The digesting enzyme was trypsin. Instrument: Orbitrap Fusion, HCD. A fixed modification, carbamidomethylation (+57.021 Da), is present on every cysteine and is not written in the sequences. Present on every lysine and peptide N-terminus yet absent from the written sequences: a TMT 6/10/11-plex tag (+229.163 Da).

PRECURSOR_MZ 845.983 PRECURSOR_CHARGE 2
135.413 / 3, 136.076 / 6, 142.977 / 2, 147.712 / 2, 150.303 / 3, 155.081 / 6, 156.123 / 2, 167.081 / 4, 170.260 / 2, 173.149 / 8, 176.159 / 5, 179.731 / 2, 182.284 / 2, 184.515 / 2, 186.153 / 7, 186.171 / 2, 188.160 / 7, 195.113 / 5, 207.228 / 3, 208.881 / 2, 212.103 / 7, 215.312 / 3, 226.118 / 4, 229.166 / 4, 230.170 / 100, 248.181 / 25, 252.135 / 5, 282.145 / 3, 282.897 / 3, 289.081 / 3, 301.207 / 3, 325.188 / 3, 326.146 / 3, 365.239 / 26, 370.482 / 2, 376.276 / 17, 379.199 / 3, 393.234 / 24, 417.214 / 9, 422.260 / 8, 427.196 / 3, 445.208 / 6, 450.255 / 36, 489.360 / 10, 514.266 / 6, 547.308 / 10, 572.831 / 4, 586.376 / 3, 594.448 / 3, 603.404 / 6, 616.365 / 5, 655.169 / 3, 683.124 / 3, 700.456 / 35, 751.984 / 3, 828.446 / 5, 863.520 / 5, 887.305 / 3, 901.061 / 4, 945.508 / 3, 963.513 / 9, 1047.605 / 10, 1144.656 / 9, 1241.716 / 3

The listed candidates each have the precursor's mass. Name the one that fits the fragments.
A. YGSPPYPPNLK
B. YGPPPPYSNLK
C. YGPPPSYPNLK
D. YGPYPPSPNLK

C, namely YGPPPSYPNLK. Compare the matched b and y ions: 7 for A, 10 for B, 13 for C and 10 for D.

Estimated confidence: 99%
Ion assignments:
Y immonium	136.076
int(GP)	155.081
int(PP)	195.113
int(PN)	212.103
whole tag	230.170
int(GPP)	252.135
int(PPS)	282.145
int(PNL)	325.188
a1	365.239
y1	376.276
int(PPPS)	379.199
b1	393.234
a2	422.260
int(PPSY)	445.208
b2	450.255
y2	489.360
b3	547.308
y8^2	572.831
y3-17	586.376
y3	603.404
y4	700.456
b6	828.446
y5	863.520
y7	1047.605
y8	1144.656
y9	1241.716